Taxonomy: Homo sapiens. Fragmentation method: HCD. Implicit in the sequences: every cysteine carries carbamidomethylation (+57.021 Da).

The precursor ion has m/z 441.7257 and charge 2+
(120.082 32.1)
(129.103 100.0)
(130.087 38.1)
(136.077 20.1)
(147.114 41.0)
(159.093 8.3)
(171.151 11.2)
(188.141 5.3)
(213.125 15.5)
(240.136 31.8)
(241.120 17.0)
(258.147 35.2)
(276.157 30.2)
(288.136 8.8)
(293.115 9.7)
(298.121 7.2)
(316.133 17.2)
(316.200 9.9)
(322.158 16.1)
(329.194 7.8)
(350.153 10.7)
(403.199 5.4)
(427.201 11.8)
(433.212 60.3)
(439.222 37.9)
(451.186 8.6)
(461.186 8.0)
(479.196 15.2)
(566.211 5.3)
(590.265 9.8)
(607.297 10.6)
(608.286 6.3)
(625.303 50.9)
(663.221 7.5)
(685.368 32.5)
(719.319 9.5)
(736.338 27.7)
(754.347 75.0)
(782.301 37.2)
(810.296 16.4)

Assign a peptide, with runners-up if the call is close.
{"KEWYEK": 0.99}

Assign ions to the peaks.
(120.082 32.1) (unassigned)
(129.103 100.0) (y(1)-H2O)
(130.087 38.1) (y(1)-NH3)
(136.077 20.1) (imm Y)
(147.114 41.0) (y(1))
(159.093 8.3) (imm W)
(171.151 11.2) (unassigned)
(188.141 5.3) (unassigned)
(213.125 15.5) (unassigned)
(240.136 31.8) (b(2)-H2O)
(241.120 17.0) (b(2)-NH3)
(258.147 35.2) (b(2))
(276.157 30.2) (y(2))
(288.136 8.8) (EW-CO internal)
(293.115 9.7) (YE internal)
(298.121 7.2) (EW-H2O internal)
(316.133 17.2) (EW internal)
(316.200 9.9) (unassigned)
(322.158 16.1) (WY-CO internal)
(329.194 7.8) (unassigned)
(350.153 10.7) (WY internal)
(403.199 5.4) (unassigned)
(427.201 11.8) (b(3)-NH3)
(433.212 60.3) (prec-NH3^2+)
(439.222 37.9) (y(3))
(451.186 8.6) (unassigned)
(461.186 8.0) (EWY-H2O internal)
(479.196 15.2) (EWY internal)
(566.211 5.3) (unassigned)
(590.265 9.8) (b(4)-NH3)
(607.297 10.6) (b(4))
(608.286 6.3) (unassigned)
(625.303 50.9) (y(4))
(663.221 7.5) (unassigned)
(685.368 32.5) (unassigned)
(719.319 9.5) (unassigned)
(736.338 27.7) (b(5))
(754.347 75.0) (y(5))
(782.301 37.2) (unassigned)
(810.296 16.4) (unassigned)

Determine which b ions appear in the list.
b2, b4 and b5.

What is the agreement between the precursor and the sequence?
The calculated m/z comes out at 441.7214, for an error of +9.7 ppm.

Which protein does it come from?
Keratin, type I cytoskeletal 10 (KRT10, P13645), residues 179 to 184.

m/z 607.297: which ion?
Identity of m/z 607.297: b(4) - the first 4 residues (KEWY), charge 1+.